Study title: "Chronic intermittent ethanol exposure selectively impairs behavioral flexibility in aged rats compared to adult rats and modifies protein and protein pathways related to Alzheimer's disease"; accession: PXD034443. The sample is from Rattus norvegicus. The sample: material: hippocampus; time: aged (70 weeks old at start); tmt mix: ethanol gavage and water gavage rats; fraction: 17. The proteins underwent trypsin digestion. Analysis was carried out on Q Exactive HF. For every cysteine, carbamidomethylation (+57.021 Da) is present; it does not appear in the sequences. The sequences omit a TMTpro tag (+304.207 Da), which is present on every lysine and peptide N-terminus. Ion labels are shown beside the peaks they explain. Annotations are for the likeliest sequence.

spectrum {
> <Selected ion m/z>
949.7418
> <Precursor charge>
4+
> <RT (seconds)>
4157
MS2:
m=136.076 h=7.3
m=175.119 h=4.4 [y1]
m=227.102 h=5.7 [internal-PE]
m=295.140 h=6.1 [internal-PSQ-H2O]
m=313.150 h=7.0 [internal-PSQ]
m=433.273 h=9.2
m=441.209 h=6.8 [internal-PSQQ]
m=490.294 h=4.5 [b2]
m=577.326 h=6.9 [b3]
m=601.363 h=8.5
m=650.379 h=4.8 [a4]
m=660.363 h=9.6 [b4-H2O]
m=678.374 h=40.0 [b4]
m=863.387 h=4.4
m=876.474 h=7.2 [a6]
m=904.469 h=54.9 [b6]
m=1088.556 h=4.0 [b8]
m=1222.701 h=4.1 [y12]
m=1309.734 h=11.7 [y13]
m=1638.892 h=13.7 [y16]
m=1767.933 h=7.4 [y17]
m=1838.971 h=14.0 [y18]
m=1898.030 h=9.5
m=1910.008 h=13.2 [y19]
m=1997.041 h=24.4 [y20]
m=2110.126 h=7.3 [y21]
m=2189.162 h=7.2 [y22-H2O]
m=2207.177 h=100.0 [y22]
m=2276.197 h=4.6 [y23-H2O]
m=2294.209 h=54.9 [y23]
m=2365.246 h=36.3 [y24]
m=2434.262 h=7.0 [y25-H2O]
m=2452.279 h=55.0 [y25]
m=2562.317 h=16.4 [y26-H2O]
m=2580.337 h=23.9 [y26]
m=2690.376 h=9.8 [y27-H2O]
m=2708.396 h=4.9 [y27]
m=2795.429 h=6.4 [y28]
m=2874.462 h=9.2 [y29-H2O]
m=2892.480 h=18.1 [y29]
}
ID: ANSTPEPSQQSASPLSAAESLESPGSNRPVVAGLR, probability 99%
Molecular formula: C153[13C]7H264N46[15N]2O58 | Monoisotopic mass: 3794.9360 Da | Backbone bonds with an ion: 20 of 34 | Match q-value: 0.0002 | From protein: PDZ and LIM domain protein 5 (Pdlim5, Q62920) | Residues whose order the peaks leave open: A1-N2, P5-E6, S20-E22, P24-L34